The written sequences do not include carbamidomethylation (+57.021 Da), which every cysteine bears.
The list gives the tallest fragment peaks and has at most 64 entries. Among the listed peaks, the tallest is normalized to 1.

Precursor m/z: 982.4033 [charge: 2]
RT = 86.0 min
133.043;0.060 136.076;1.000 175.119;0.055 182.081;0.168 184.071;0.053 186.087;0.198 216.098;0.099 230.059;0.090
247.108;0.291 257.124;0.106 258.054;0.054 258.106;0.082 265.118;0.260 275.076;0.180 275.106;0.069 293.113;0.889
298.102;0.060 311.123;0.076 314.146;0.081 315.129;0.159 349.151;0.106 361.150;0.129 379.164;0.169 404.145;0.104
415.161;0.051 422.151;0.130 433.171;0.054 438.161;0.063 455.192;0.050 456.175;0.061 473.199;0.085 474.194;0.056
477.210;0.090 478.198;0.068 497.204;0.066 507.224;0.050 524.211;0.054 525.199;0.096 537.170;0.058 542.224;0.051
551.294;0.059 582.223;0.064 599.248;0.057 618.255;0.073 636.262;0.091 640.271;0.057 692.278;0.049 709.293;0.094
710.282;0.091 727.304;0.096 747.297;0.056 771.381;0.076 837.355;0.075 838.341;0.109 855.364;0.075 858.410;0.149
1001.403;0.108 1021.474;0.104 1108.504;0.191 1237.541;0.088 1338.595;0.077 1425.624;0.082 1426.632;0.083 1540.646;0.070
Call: QSYYGQQYSAGQEYEY [high, 99%]
Modified residues: none
Calculated mass: 1962.7908 Da
Error: +0.6 ppm
Intensity explained: 58%
From protein: 86 kDa early-staged encapsulation inducing protein (enp-6, Q9Y1W5)
Position in protein: 739-754
Organism: Tenebrio molitor
Residues the ladder does not order: Q1-S2, Y8-E13
Assigned peaks: 136.08 is immonium Y; 293.11 is y2-H2O; 186.09 is int GQ; 379.16 is b3; 182.08 is y1; 315.13 is int GQE; 361.15 is b3-H2O; 838.34 is b7-NH3; 1001.40 is b8-NH3; 257.12 is int QQ; 349.15 is int YGQ; 216.10 is b2; 727.30 is b6; 525.20 is b4-NH3; 709.29 is b6-H2O; 710.28 is b6-NH3; 477.21 is int YGQQ; 258.11 is int QE; 314.15 is int GQQ; 311.12 is y2; 837.36 is b7-H2O; 855.36 is b7; 582.22 is b5-NH3; 456.18 is y3-H2O; 599.25 is b5; 474.19 is y3; 524.21 is b4-H2O; 542.22 is b4; 507.22 is int QQYS

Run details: Sampled organism(s): Tenebrio molitor. Peptides were generated by digestion with trypsin. Instrument used: Q Exactive HF. Fragmentation used: HCD.